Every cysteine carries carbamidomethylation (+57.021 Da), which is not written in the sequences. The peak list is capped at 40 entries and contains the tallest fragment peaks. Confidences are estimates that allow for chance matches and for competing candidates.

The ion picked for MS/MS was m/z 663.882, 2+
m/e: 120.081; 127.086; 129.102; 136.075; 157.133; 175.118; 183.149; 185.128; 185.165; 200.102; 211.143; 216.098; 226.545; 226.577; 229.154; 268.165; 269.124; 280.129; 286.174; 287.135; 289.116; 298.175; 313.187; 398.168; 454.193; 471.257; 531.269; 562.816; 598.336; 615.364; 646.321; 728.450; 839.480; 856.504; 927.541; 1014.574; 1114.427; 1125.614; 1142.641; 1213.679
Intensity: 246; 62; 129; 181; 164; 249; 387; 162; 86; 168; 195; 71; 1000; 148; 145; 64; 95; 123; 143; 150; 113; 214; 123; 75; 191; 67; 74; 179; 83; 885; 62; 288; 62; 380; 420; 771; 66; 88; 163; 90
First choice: IAQSAQLPVLMR, 99%
Chemical formula: C58H103N17O16S
Share of listed intensity explained: 63%
Protein match: ABC transporter permease (CBS1_08015, A0ABX5QVH9)
Position in protein: 172-183
Neutral mass: 1325.749 Da
Peptide ends: one end was not made by the enzyme
Identified fragments: a2+ = 157.13; y1+ = 175.12; int LP-CO = 183.15; b2+ = 185.13; int AQ = 200.10; int LP = 211.14; int QS = 216.10; int AQS-H2O = 269.12; int AQS = 287.14; b3+ = 313.19; b5+ = 471.26; y10-H2O++ = 562.82; y5-NH3+ = 598.34; y5+ = 615.36; y6+ = 728.45; y7-NH3+ = 839.48; y7+ = 856.50; y8+ = 927.54; y9+ = 1014.57; y10-NH3+ = 1125.61; y10+ = 1142.64; y11+ = 1213.68

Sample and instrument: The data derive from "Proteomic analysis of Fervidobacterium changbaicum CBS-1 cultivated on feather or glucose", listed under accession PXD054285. The sample analysed here came from Fervidobacterium changbaicum. Sample conditions: strain: CBS-1; genome: CP026721. Proteolytic enzyme: trypsin. Note that the instrument was Orbitrap Exploris 480.